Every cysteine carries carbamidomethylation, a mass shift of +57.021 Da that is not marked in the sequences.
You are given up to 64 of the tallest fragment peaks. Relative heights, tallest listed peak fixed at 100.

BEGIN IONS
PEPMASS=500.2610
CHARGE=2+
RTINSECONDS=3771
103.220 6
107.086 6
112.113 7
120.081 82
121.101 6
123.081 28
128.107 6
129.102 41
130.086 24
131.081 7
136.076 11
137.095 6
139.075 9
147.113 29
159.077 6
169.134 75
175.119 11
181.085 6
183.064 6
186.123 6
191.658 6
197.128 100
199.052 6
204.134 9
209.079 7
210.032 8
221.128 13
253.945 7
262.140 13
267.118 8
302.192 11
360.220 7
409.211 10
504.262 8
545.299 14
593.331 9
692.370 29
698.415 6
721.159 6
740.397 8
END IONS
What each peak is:
immonium F: 120.081
y1-18: 129.102
y1-17: 130.086
a2: 131.081
y1: 147.113
b2: 159.077
y2: 262.140
y3: 409.211
y5: 593.331
y6: 740.397
Candidate: ASTFALFDK - almost certain, 99%
Formula: C47H70N10O14
Theoretical neutral mass: 998.5073 Da
Precursor mass error: +0.2 ppm
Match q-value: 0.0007
Source protein: Uncharacterized protein (PTTT1_LOCUS19482, A0A8J9S5P4)
Location: 137-145
Species: Phaeodactylum tricornutum
Observed mass: 998.507 Da
Order taken from the database: A1-S2, A5-L6

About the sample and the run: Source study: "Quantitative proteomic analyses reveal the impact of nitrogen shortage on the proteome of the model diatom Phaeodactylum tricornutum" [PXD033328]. The sample is from Phaeodactylum tricornutum. Recorded for this sample: strain: Pt1 CCMP2561; material: cells; time: 7 days. Digestion enzyme: trypsin. How were the spectra acquired? On Q Exactive HF, using HCD.